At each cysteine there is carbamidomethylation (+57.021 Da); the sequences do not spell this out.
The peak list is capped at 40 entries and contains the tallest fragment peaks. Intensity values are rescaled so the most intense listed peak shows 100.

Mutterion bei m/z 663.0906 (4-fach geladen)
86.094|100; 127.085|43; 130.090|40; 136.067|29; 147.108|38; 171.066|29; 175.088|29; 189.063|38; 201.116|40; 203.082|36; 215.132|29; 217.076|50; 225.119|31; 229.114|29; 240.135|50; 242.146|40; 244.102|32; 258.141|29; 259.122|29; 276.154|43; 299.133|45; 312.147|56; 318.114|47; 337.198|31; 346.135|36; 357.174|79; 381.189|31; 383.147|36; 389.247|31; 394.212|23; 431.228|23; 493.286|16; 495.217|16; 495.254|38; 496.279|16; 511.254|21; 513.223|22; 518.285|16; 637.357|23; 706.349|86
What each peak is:
276.154  y2 +EK
389.247  y3 +L
518.285  y4 +E
706.349  y6 +GM
203.082  b2 +AM
258.141  y2-H2O
175.088  a2
318.114  internal-GME
86.094  Imm-L/I
Call: AMLQDIATLTGGTVISEEIGMELEK (prob. 0.60)
Neutral mass: 2648.333 Da

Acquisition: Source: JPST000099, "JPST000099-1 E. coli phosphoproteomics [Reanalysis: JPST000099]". The biological material was derived from Escherichia coli. Sample details: extract: phosphopeptide enrichment. The proteins were cleaved with trypsin. Acquired on TripleTOF 5600.